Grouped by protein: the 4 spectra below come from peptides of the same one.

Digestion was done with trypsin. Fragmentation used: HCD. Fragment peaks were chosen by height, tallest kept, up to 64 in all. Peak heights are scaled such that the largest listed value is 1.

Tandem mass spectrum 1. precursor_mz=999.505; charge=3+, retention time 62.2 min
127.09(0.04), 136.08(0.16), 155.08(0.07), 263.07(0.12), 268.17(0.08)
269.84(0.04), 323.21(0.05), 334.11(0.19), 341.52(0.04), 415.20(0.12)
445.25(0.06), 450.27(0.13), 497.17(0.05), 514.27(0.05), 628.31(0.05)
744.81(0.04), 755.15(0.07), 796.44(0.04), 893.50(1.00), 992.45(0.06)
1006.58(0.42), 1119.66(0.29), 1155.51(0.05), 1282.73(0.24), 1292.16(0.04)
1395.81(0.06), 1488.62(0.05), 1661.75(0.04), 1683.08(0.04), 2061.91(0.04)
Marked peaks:
445.25 → y4
796.44 → y7 +THI
893.50 → y8 +P
1006.58 → y9 +L
1119.66 → y10 +I
1282.73 → y11 +Y
1395.81 → y12 +L
155.08 → b2 +GP
268.17 → b3 +L
415.20 → b4 +M(+15.99)
514.27 → b5 +V
628.31 → b6 +N
992.45 → b9 +SNY
1155.51 → b10 +Y
1488.62 → b13 +AM(+15.99)D
450.27 → b5-CH4SO
127.09 → a2
263.07 → int. M(+15.99)D
334.11 → int. AM(+15.99)D
497.17 → int. YAM(+15.99)D
136.08 → Y immonium
Assignment: GPLM(+15.99)VNSNYYAM(+15.99)DLLYILPTHIQAAR
Estimated confidence: 99%

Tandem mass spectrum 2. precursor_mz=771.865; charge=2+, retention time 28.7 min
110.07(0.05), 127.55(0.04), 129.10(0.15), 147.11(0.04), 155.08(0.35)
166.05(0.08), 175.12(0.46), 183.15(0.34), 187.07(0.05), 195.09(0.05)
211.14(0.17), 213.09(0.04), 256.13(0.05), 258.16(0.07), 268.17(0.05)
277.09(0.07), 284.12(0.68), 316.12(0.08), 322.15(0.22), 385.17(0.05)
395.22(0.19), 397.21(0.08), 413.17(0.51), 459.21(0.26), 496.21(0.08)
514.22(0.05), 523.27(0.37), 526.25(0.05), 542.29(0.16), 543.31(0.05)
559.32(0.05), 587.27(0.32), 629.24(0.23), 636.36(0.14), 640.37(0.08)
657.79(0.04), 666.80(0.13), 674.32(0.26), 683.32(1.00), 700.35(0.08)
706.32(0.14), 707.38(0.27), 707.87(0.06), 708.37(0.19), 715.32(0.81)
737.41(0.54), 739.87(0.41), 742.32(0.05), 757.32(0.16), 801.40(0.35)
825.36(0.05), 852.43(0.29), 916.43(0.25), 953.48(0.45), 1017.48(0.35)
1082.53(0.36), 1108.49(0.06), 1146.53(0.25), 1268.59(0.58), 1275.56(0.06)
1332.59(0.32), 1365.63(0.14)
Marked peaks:
175.12 → y1 +R
322.15 → y2 +M(+15.99)
459.21 → y3 +H
587.27 → y4 +Q
700.35 → y5 +I
801.40 → y6 +T
916.43 → y7 +D
1017.48 → y8 +T
1146.53 → y9 +E
1275.56 → y10 +E
1332.59 → y11 +G
666.80 → y11^2
715.32 → y12^2 +P
211.14 → b2 +IP
268.17 → b3 +G
397.21 → b4 +E
526.25 → b5 +E
742.32 → b7 +TD
258.16 → y2-CH4SO
395.22 → y3-CH4SO
523.27 → y4-CH4SO
636.36 → y5-CH4SO
683.32 → y5-NH3
737.41 → y6-CH4SO
852.43 → y7-CH4SO
953.48 → y8-CH4SO
1082.53 → y9-CH4SO
1268.59 → y11-CH4SO
657.79 → y11-H2O^2
706.32 → y12-H2O^2
825.36 → b8-H2O
183.15 → a2
739.87 → prec-CH4SO^2
155.08 → int. PG
187.07 → int. GE
284.12 → int. PGE
316.12 → int. GEE
413.17 → int. PGEE
514.22 → int. PGEET
629.24 → int. PGEETD
110.07 → H immonium
Assignment: IPGEETDTIQHM(+15.99)R
Estimated confidence: 99%

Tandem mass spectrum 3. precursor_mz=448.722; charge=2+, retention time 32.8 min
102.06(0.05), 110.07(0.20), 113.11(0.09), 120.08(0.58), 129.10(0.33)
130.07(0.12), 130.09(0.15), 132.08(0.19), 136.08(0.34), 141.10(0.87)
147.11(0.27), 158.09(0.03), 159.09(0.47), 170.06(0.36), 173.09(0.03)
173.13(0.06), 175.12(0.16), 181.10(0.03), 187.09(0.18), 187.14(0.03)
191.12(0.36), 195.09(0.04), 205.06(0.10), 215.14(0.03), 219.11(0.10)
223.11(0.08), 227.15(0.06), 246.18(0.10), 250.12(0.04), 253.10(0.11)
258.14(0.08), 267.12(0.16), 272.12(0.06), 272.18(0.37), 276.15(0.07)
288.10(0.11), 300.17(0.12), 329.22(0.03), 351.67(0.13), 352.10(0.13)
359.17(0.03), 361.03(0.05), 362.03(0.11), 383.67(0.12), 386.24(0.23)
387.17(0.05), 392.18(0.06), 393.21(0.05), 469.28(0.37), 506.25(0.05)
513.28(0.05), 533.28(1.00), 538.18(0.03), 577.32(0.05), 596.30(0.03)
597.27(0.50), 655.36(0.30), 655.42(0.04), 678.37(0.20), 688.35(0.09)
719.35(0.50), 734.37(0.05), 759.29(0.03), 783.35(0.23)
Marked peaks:
147.11 → y1 +K
246.18 → y2 +V
393.21 → y3 +M(+15.99)
597.27 → y5 +M(+15.99)G
783.35 → y6 +W
392.18 → y6^2
300.17 → b2 +IW
129.10 → y1-H2O
130.09 → y1-NH3
329.22 → y3-CH4SO
386.24 → y4-CH4SO
533.28 → y5-CH4SO
719.35 → y6-CH4SO
383.67 → y6-NH3^2
272.18 → a2
352.10 → int. M(+15.99)GM(+15.99)
538.18 → int. WM(+15.99)GM(+15.99)
159.09 → W immonium
Assignment: IWM(+15.99)GM(+15.99)VK
Estimated confidence: 99%

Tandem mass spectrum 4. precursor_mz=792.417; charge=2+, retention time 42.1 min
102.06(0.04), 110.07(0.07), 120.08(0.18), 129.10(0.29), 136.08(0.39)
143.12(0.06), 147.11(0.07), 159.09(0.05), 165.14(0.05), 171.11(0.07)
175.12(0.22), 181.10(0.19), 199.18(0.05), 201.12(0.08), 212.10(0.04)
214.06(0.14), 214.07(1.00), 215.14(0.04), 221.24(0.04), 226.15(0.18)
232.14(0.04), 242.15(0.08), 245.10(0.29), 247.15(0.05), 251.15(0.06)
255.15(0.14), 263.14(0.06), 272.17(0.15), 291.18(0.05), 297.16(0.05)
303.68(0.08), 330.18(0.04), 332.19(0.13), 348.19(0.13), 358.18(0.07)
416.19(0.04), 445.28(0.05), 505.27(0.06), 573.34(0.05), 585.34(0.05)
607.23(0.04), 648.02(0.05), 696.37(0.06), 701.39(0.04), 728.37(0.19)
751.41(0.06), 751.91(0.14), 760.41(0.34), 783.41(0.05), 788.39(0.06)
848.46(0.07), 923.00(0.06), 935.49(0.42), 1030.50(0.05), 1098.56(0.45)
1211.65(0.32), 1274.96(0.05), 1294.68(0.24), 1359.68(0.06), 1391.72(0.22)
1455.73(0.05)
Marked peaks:
175.12 → y1 +R
272.17 → y2 +P
573.34 → y5 +TSL
701.39 → y6 +Q
848.46 → y7 +F
935.49 → y8 +S
1098.56 → y9 +Y
1211.65 → y10 +L
1455.73 → y12 +PM(+15.99)
728.37 → y12^2
226.15 → b2 +KP
255.15 → y2-NH3
1294.68 → y11-CH4SO
1391.72 → y12-CH4SO
696.37 → y12-CH4SO^2
585.34 → b5-CH4SO
760.41 → prec-CH4SO^2
783.41 → prec-H2O^2
201.12 → int. SL
245.10 → int. PM(+15.99)
358.18 → int. PM(+15.99)L
120.08 → F immonium
136.08 → Y immonium
Assignment: KPM(+15.99)LYSFQTSLPR
Estimated confidence: 99%

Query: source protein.
Carnitine O-palmitoyltransferase 1, liver isoform (CPT1A, P50416, Homo sapiens).

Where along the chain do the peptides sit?
IWMGMVK (149-155), KPMLYSFQTSLPR (161-173), GPLMVNSNYYAMDLLYILPTHIQAAR (246-271), IPGEETDTIQHMR (317-329).

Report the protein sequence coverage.
The covered part amounts to 59 of 773 residues (8%).